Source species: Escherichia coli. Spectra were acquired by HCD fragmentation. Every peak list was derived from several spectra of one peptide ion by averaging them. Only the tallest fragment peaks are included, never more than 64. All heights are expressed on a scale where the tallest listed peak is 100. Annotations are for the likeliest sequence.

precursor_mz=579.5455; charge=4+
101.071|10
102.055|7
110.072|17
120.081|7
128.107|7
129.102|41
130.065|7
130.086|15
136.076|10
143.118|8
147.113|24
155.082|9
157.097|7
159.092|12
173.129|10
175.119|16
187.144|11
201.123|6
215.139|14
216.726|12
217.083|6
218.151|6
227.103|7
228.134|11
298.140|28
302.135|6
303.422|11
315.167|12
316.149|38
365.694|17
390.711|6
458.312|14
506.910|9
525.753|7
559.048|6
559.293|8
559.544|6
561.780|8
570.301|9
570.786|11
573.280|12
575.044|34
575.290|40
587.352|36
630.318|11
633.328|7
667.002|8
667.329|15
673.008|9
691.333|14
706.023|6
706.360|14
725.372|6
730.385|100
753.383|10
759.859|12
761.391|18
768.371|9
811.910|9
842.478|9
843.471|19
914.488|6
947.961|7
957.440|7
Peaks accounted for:
147.113 y1
218.151 y2
761.391 y6
691.333 y11^2+
759.859 y12^2+
506.910 y12^3+
630.318 y15^3+
673.008 y16^3+
706.023 y17^3+
129.102 y1-18
130.086 y1-17
201.123 y2-17
315.167 y5-17^2+
390.711 b7-17^2+
947.961 b16-17^2+
101.071 a1
575.044 precursor-18^4+
575.290 precursor-17^4+
102.055 immonium E
110.072 immonium H
136.076 immonium Y
159.092 immonium W
706.360 y17^3+ isotope
Peptide matches:
#1 QAVQIEKHYGRPM(+15.99)DIEWAK, probability 90%
Chemical formula: C103H159N29O30S
Calculated mass: 2314.1528 Da
Intensity explained: 38%
Protein match: Phosphoenolpyruvate synthase (ppsA, P23538)
Position in protein: 305-323